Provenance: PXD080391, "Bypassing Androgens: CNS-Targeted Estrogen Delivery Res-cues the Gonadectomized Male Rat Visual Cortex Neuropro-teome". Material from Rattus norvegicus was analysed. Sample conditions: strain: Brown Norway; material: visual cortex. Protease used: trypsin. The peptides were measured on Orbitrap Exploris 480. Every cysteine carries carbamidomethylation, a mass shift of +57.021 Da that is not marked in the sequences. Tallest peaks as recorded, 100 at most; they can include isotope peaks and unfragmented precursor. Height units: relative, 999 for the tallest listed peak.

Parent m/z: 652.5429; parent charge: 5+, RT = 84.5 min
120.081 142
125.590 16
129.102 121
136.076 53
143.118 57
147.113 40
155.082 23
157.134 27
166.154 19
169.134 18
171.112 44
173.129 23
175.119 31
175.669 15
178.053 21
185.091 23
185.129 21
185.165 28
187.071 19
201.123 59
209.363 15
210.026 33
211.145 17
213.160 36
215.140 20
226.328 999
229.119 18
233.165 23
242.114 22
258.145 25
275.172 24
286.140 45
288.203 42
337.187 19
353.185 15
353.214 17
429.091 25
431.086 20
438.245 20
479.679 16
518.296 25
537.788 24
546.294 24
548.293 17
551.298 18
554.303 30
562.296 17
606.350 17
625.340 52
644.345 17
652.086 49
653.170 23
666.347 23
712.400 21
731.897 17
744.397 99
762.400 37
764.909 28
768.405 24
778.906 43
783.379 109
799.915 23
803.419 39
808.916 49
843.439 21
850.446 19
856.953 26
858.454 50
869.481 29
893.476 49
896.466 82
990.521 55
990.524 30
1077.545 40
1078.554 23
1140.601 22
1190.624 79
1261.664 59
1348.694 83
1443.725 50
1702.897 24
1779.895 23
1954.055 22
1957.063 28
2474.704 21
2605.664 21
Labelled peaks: 143.118 [a2]; 171.112 [b2]; 175.119 [y1]; 242.114 [PGS internal]; 258.145 [a3]; 286.140 [b3]; 288.203 [y2]; 438.245 [y7^2]; 554.303 [y4]; 625.340 [y5]; 762.400 [y6]; 778.906 [b15^2]; 803.419 [y15^2]; 843.439 [y16-17^2]; 858.454 [y7-17]; 1077.545 [y9]; 1078.554 [y9 M+1]; 1190.624 [y10]; 1261.664 [y11]; 1348.694 [y12]; 1443.725 [b14]; 1702.897 [y16]; 1779.895 [b18-18]
Peptide call: VADALTLAAHHLDDLPGSLSALSDLHAHELR
Probability correct: 99%
Calculated monoisotopic mass: 3257.6793 Da
Precursor mass error: -0.4 ppm
Intensity explained: 24%
Species: Rattus norvegicus
Measured neutral mass: 3257.678 Da
Order taken from the database: V1-A2, A4-D14, G17-L19, S23-D24, H28-E29